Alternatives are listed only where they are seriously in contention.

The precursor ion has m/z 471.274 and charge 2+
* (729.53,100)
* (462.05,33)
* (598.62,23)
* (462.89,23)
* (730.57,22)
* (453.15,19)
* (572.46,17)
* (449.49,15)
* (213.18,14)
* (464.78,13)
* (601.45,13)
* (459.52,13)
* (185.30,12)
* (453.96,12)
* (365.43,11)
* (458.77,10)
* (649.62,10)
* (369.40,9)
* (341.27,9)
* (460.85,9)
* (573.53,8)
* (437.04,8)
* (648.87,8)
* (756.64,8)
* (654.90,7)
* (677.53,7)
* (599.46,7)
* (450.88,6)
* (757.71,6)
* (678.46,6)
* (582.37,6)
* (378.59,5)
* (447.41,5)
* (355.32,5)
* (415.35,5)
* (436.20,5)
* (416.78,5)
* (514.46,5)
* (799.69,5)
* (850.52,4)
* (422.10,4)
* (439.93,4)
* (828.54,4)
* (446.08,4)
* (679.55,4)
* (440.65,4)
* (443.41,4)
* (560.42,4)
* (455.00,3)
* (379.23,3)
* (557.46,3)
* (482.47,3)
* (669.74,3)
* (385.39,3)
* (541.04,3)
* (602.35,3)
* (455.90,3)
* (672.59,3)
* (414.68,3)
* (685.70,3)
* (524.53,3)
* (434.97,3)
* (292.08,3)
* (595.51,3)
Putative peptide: IVGASEPLR (99%)
PTMs: none
Intensity explained: 39%
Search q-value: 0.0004
Protein: Glycosyltransferase in CAZY family GT24 (GT24A1, D8T892)
Position in protein: 349-357
Species: Selaginella moellendorffii
Precursor neutral mass: 940.533 Da
Residues whose order the peaks leave open: G3-A4, P7-R9
Annotated peaks:
185.30,a2
213.18,b2
341.27,b4
365.43,y7^2
385.39,y3
462.05,p-H2O^2
514.46,y4
557.46,b6
601.45,y5
602.35,y5+i
729.53,y7
730.57,y7+i
828.54,y8

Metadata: This one is from Selaginella moellendorffii. Sample conditions: run type: fraction series; material: green tissue; extract: native protein extract, size exclusion chromatography; fraction: SEC fraction 03. The proteins underwent trypsin digestion. The spectra were recorded on Orbitrap Fusion Lumos. Expect fragment mass errors of up to 0.5 m/z.